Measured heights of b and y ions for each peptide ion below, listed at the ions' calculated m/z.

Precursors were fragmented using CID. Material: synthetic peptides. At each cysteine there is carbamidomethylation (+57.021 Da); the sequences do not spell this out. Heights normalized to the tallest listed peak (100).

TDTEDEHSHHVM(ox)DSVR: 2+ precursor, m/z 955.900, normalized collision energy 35
[361.219,45.00] = y3
[447.172,4.00] = b4
[458.170,3.00] = b8++
[476.246,6.00] = y4
[498.738,8.00] = y8++
[562.199,2.00] = b5
[623.282,9.00] = y5
[644.763,2.00] = b11++
[675.304,29.00] = y11++
[722.350,20.00] = y6
[828.301,52.98] = b7
[847.863,100.00] = y14++
[859.409,54.00] = y7
[905.376,4.00] = y15++
[915.333,64.99] = b8
[996.468,29.00] = y8
[1052.392,28.00] = b9
[1083.500,18.99] = y9
[1189.450,18.99] = b10
[1220.559,17.00] = y10
[1288.519,24.00] = b11
[1349.602,7.00] = y11
[1550.581,24.00] = b13
[1736.682,8.00] = b15

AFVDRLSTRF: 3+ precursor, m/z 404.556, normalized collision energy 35
[219.113,12.00] = b2
[318.181,1.00] = b3
[447.743,13.00] = y7++
[497.277,100.00] = y8++
[510.267,1.00] = y4
[570.812,5.00] = y9++

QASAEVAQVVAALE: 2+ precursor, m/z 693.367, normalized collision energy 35
[261.145,31.83] = y2
[332.182,13.64] = y3
[403.219,27.28] = y4
[487.215,4.55] = b5
[502.287,36.38] = y5
[586.283,27.28] = b6
[601.356,40.93] = y6
[657.320,22.72] = b7
[729.414,13.64] = y7
[785.379,22.72] = b8
[800.451,27.28] = y8
[884.447,45.45] = b9
[899.520,9.09] = y9
[983.516,63.65] = b10
[1054.553,36.38] = b11
[1125.590,100.00] = b12

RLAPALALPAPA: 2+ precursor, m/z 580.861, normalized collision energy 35
[187.108,35.01] = y2
[341.230,5.00] = b3
[347.224,1.00] = b7++
[355.198,52.98] = y4
[403.766,8.00] = b8++
[452.292,13.00] = b9++
[468.282,18.99] = y5
[487.811,18.01] = b10++
[509.319,2.00] = b5
[536.337,9.00] = b11++
[539.319,5.00] = y6
[622.404,7.00] = b6
[693.441,23.00] = b7
[806.525,100.00] = b8
[820.493,6.00] = y9
[903.577,1.00] = b9
[974.615,56.98] = b10